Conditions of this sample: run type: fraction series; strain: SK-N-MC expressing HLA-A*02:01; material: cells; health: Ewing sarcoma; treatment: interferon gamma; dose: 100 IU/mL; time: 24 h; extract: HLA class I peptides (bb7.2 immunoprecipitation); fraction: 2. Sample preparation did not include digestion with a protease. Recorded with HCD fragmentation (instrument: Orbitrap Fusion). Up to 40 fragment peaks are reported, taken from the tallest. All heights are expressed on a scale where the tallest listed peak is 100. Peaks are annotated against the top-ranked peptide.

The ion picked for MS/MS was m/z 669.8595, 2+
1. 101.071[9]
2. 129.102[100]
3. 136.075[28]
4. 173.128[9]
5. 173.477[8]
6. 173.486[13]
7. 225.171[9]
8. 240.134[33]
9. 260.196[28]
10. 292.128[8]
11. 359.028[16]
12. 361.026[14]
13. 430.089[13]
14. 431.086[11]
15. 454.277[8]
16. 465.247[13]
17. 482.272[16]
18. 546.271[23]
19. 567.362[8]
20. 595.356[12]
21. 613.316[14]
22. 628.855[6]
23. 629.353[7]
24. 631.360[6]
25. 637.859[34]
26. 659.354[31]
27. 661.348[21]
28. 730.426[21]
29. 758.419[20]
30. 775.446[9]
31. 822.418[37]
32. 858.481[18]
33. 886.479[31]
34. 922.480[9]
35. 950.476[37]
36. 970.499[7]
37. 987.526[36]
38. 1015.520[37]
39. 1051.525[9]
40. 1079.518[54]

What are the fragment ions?
260.196 = y2, 922.480 = y7, 546.271 = b4, 659.354 = b5, 822.418 = b6, 950.476 = b7, 1079.518 = b8, 482.272 = b4-CH4SO, 595.356 = b5-CH4SO, 758.419 = b6-CH4SO, 886.479 = b7-CH4SO, 1015.520 = b8-CH4SO, 631.360 = a5, 1051.525 = a8, 637.859 = prec-CH4SO^2+, 661.348 = prec-NH3^2+, 101.071 = imm. Q, 136.075 = imm. Y

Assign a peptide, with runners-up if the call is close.
- RLM[+15.9949]EIYQEKL, 0.99

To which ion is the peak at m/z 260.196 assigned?
The annotation at m/z 260.196 is y2, which stands for the last 2 residues (KL), charge 1+.

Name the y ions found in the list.
y2 and y7.

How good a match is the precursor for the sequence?
The deviation from the calculated m/z of 669.8579 is +2.3 ppm.

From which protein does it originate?
Stalled ribosome sensor GCN1 (GCN1, Q92616), residues 1200 to 1209.